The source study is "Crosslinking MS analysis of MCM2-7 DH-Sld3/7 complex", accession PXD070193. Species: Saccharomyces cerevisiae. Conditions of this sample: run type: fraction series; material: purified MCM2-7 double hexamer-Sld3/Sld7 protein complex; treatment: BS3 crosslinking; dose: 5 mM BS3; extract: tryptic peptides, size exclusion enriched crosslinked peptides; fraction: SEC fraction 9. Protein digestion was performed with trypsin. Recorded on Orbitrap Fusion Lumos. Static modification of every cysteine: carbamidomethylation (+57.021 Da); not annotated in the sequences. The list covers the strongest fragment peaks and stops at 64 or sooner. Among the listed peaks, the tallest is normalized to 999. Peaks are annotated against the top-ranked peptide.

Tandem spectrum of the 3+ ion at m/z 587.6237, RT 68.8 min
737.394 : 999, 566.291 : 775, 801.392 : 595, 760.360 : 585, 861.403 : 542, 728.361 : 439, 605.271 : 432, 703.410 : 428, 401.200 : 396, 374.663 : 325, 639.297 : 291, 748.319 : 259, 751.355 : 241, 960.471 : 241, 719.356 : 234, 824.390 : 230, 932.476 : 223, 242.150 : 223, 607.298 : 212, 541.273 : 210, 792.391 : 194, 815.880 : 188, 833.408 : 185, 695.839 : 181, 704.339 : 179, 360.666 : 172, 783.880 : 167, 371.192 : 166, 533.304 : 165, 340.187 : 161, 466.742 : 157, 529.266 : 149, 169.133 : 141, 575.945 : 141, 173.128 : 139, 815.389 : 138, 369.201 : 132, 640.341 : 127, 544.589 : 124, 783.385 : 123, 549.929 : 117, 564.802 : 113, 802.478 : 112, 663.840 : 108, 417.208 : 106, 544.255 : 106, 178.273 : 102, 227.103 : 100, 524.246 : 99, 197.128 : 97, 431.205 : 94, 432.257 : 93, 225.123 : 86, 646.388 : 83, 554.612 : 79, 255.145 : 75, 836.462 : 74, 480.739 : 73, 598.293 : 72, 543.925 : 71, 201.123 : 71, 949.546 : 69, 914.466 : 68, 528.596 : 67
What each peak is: 605.27 is y5, 704.34 is y6 +V, 801.39 is y7 +P, 401.20 is y7++, 639.30 is y11++, 695.84 is y12++ +I, 760.36 is y13++ +E, 824.39 is y14++ +Q, 549.93 is y14+++, 242.15 is b2 +LQ, 371.19 is b3 +E, 748.32 is b6 +IPE[Cation:Ca], 861.40 is b7 +L, 960.47 is b8 +V, 255.15 is y2-NH3, 541.27 is y5-CH4SO, 640.34 is y6-CH4SO, 737.39 is y7-CH4SO, 783.39 is y7-H2O, 369.20 is y7-CH4SO++, 836.46 is y8-CH4SO, 949.55 is y9-CH4SO, 607.30 is y11-CH4SO++, 663.84 is y12-CH4SO++, 728.36 is y13-CH4SO++, 751.36 is y13-H2O++, 792.39 is y14-CH4SO++, 815.39 is y14-H2O++, 815.88 is y14-NH3++, 225.12 is b2-NH3, 833.41 is a7, 932.48 is a8, 566.29 is parent-CH4SO+++, 340.19 is internal EIP
Hits: {"LQEIPELVPVGEM[Oxidation]PR, carrying a calcium ion in place of two protons (+37.947 Da) at an undetermined site": "90%"}
Protein: Minichromosome maintenance protein 5 (MCM5, P29496) | Taxon: Saccharomyces cerevisiae | Observed mass: 1759.849 Da